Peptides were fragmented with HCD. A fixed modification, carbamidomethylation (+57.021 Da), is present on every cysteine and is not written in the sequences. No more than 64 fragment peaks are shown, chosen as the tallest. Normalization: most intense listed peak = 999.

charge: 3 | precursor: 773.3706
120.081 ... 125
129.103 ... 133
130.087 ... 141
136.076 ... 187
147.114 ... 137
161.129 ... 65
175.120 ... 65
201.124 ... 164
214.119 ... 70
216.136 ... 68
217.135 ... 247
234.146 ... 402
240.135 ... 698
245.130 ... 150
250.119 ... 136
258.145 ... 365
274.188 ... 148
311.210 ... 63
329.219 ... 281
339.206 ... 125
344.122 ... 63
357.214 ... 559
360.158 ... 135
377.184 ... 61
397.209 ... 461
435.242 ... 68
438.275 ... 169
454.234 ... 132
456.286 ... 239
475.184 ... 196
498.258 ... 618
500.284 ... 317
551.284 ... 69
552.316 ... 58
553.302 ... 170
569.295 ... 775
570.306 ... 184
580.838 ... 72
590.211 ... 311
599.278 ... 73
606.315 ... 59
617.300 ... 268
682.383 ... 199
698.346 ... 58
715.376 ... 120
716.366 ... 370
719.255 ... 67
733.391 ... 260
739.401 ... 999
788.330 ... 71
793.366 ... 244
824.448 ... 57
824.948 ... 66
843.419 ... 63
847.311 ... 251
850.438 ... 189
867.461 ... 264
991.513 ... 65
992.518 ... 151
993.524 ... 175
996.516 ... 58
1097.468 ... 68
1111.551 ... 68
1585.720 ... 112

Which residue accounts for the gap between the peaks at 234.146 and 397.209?
The spacing of 163.063 matches tyrosine (Y), whose residue mass is 163.063.

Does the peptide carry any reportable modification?
No reportable modification.

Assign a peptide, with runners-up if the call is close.
GSLVVNYPFDDDEQGLATYSK (prob. 99%)

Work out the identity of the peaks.
120.081 immonium F; 129.103 y1-H2O; 130.087 y1-NH3; 136.076 immonium Y; 147.114 y1; 201.124 int(SL); 214.119 int(VN); 216.136 y2-H2O; 217.135 int(PF-CO); 234.146 y2; 240.135 b3-H2O; 245.130 int(PF); 258.145 b3; 329.219 a4; 339.206 b4-H2O; 357.214 b4; 360.158 int(PFD); 377.184 int(VNY); 397.209 y3; 438.275 b5-H2O; 456.286 b5; 475.184 int(PFDD); 498.258 y4; 551.284 y5-H2O; 552.316 b6-H2O; 553.302 b6-NH3; 569.295 y5; 590.211 int(PFDDD); 682.383 y6; 715.376 b7-H2O; 716.366 b7-NH3; 719.255 int(PFDDDE); 733.391 b7; 739.401 y7; 793.366 y14(2+); 850.438 y8-NH3; 867.461 y8; 1585.720 y14

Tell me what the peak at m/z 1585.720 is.
m/z 1585.720 represents y14, namely the last 14 residues (PFDDDEQGLATYSK), charge 1+.

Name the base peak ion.
The ion at m/z 739.401 is y7, corresponding to the last 7 residues (GLATYSK), charge 1+.